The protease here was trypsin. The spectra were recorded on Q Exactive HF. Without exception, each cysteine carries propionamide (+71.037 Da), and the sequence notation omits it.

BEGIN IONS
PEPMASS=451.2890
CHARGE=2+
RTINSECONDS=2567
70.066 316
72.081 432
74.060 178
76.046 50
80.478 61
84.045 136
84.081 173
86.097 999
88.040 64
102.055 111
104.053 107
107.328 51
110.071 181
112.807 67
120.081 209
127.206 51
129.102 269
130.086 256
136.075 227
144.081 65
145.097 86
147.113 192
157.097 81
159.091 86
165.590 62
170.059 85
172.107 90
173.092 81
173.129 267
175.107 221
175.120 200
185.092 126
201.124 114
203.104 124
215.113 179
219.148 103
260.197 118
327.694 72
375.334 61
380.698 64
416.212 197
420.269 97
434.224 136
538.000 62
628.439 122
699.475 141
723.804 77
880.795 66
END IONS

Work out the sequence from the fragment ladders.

The precursor's neutral mass is 900.563 Da, given m/z 451.2890 and charge 2+.

y ladder from the C-terminus, baseline water + proton = 19.018:
y1 147.113: +128.095 = K
y2 260.197: +113.084 = L/I
y(n) 628.439: +368.242 = a stretch that the mass alone does not identify
y(n) 699.475: +71.036 = A
MH+ - last y ion: 202.10 = maybe A + M, or T + T; order not shown

b fragments, read from the N-terminus, starting with one proton (1.007):
b2 203.104: +202.097 = maybe A + M, or T + T; order not shown
b(n) 416.212: +213.108 = maybe G + R, or N + V; order not shown

The complement of y 628.439 lies 142.07 from b 416.212: perhaps A + A
The complement of y 260.197 lies 226.17 from b 416.212: perhaps L/I + L/I

Result: (202.097 Da)A(142.07 Da)(226.17 Da)LK, incomplete where a mass is shown. Any L could be I.

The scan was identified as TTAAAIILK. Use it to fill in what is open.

Gap 202.097 -> TT (202.095)
Gap 142.07 -> AA (142.074)
Gap 226.17 -> II (226.168)
Total: 900.564 Da calculated, 900.563 Da from the precursor.

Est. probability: 0.99
Assigned peaks:
  147.113 y1
  260.197 y2
  628.439 y6
  699.475 y7
  203.104 b2
  416.212 b5
  129.102 y1-H2O
  130.086 y1-NH3
  185.092 b2-H2O
  74.060 a1
  175.107 a2
  84.081 K-NH3 immonium
  86.097 L/I immonium